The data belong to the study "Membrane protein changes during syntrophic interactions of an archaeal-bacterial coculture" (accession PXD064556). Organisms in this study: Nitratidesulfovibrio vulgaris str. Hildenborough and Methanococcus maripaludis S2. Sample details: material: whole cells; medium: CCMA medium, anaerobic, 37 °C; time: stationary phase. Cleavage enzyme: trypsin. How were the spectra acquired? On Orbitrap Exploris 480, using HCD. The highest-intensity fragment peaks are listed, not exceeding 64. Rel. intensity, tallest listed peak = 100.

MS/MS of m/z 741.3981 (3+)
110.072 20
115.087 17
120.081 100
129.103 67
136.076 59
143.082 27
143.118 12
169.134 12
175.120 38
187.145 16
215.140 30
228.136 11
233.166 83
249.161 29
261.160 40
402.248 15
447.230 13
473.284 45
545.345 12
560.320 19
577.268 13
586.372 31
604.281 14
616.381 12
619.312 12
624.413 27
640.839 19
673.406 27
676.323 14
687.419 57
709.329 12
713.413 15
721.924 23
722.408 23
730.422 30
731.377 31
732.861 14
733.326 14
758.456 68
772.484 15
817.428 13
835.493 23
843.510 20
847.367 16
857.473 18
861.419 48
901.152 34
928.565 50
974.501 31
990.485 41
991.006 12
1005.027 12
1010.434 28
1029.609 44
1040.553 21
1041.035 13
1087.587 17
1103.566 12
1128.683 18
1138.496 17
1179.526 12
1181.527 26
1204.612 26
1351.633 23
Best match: AAASN[Deamidated]GVHPDPYLGLATIAVQR, fairly high
Calculated mass: 2221.1491 Da | Mass error: +10.5 ppm | Intensity explained: 32% | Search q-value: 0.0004 | Taxon: Nitratidesulfovibrio vulgaris | Measured neutral mass: 2221.172 Da | Residues whose order the peaks leave open: S4-H8, P9-Y12, V20-Q21
Ions assigned: 110.072 [immonium H] | 115.087 [a2] | 136.076 [immonium Y] | 143.082 [b2] | 175.120 [y1] | 402.248 [y3] | 473.284 [y4] | 586.372 [y5] | 676.323 [b14^2+] | 687.419 [y6] | 709.329 [b8] | 732.861 [b15^2+] | 758.456 [y7] | 928.565 [y9] | 1005.027 [y19^2+] | 1040.553 [y20^2+] | 1181.527 [b12] | 1351.633 [b14]